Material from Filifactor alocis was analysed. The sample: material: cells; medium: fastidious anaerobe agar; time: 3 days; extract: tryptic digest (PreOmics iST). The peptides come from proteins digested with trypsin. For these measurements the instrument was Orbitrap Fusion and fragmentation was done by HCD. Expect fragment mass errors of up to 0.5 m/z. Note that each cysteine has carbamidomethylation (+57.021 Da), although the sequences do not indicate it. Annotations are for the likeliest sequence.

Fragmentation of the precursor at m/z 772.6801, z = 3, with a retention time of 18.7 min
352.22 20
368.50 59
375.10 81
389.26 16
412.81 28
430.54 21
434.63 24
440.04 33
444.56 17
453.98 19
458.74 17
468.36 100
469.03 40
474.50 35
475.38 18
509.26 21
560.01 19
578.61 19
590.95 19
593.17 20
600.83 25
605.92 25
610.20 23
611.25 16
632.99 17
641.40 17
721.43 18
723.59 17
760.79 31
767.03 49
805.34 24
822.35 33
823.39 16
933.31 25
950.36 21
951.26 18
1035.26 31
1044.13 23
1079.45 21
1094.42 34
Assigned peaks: b8 2+ at 453.98; y10 2+ at 590.95; b11-H2O 2+ at 610.20; y11 2+ at 641.40; y6 at 721.43; precursor-H2O 3+ at 767.03; b7 or y7-NH3 at 805.34; y7 at 822.35; y7 13C at 823.39; y8-NH3 at 933.31; y8 at 950.36; b9 at 1035.26; y18 2+ at 1044.13; y9 at 1079.45; y19 2+ at 1094.42
Sequence: KTDEN(deam)SETETTEQTDTETKK (probable)
Molecular formula: C91H150N24O46; Monoisotopic mass: 2315.0136 Da; Precursor mass error: +2.1 ppm; Share of listed intensity explained: 34%; Backbone bonds with an ion: 9 of 19; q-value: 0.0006; Source protein: PPIC-type PPIASE domain protein (HMPREF0389_00275, D6GRR9); Species: Filifactor alocis; Stretches of unproven order: D3-T8, D15-K20